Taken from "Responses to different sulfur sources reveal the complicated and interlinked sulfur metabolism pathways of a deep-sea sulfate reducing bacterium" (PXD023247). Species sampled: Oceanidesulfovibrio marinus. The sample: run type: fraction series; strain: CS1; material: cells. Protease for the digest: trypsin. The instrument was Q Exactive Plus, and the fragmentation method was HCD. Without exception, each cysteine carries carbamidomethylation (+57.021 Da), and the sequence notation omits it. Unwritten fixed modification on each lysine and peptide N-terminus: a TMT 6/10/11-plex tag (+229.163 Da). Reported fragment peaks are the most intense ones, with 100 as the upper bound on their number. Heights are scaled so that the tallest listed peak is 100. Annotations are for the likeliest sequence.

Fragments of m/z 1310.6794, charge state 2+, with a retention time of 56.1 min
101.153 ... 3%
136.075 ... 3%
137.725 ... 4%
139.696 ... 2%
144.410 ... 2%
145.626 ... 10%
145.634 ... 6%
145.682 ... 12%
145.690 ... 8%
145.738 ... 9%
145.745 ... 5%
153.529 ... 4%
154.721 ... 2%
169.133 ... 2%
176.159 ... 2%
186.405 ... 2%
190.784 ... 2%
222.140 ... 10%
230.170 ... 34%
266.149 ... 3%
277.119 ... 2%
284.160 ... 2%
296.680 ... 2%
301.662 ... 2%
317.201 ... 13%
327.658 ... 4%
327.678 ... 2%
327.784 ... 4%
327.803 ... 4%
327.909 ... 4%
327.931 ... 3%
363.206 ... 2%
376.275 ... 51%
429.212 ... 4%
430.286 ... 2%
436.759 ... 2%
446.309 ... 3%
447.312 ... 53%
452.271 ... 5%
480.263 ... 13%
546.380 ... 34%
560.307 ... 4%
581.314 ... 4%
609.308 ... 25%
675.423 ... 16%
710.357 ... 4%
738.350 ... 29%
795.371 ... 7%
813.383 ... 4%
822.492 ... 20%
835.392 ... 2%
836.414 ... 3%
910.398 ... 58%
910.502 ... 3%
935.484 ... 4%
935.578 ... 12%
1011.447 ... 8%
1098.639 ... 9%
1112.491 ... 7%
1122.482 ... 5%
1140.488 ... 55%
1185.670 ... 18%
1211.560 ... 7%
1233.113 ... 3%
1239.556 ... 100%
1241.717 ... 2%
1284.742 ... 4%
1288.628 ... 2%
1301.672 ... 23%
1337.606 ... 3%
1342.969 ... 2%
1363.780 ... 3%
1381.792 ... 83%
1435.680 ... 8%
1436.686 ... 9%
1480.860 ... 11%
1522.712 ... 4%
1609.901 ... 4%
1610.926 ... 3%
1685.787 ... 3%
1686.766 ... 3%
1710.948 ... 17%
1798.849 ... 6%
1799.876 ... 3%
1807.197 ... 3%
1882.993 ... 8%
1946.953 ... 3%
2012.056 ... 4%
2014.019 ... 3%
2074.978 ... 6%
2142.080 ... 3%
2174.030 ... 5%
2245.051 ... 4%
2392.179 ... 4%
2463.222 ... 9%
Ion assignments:
  376.28 y1
  447.31 y2
  546.38 y3
  675.42 y4
  822.49 y5
  935.58 y6
  1098.64 y7
  1185.67 y8
  1284.74 y9
  1381.79 y10
  1480.86 y11
  1609.90 y12
  1710.95 y13
  1882.99 y15
  2012.06 y16
  317.20 b1
  480.26 b2
  609.31 b3
  738.35 b4
  795.37 b5
  910.40 b6
  1011.45 b7
  1140.49 b8
  1239.56 b9
  1435.68 b11
  1522.71 b12
  1685.79 b13
  1798.85 b14
  2074.98 b16
  2174.03 b17
  430.29 y2-NH3
  1363.78 y10-H2O
  1122.48 b8-H2O
  452.27 a2
  581.31 a3
  710.36 a4
  1112.49 a8
  1211.56 a9
  1301.67 prec-H2O^2
  266.15 internal PVS-H2O
  277.12 internal FE
  284.16 internal PVS
  560.31 internal PVSYL
  136.08 imm. Y
  230.17 cleaved tag
  1436.69 b11 13C
Best match: SYEEGDTEVPVSYLFEVAK, confident, 99%
Mods: only the fixed ones | Error: +3.1 ppm | Explained intensity: 81% | Organism: Oceanidesulfovibrio marinus | Precursor neutral mass: 2619.344 Da | Order not shown by the fragments: none